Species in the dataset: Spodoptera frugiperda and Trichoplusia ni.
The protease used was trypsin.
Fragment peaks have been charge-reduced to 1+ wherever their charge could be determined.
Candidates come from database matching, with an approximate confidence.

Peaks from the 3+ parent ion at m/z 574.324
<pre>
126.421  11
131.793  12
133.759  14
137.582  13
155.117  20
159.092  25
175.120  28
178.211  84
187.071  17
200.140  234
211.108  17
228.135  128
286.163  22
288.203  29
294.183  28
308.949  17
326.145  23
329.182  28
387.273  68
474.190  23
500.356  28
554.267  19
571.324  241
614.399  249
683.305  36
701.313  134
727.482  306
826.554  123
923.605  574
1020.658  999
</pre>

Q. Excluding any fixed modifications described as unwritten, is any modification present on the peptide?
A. No modifications to list.

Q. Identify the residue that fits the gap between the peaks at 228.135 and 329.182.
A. For a gap of 101.047, the match is threonine (T), with residue mass 101.048.

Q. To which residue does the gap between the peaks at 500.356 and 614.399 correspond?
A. With a residue mass of 114.043, asparagine (N) matches the gap of 114.043.

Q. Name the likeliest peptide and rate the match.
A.
- NLTADGEPPVINLVLR (confidence 99%)

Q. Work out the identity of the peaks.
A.
- y1, 175.12
- int AD, 187.07
- a2, 200.14
- b2-17, 211.11
- b2, 228.14
- y2, 288.20
- int PPV, 294.18
- b3, 329.18
- y3, 387.27
- y4, 500.36
- y5, 614.40
- b7-18, 683.31
- b7, 701.31
- y6, 727.48
- y7, 826.55
- y8, 923.61
- y9, 1020.66

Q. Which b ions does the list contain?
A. b2, b3 and b7.

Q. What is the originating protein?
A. non-specific serine/threonine protein kinase (LOC113493921, A0A7E5VHF7, Trichoplusia ni), residues 521 to 536.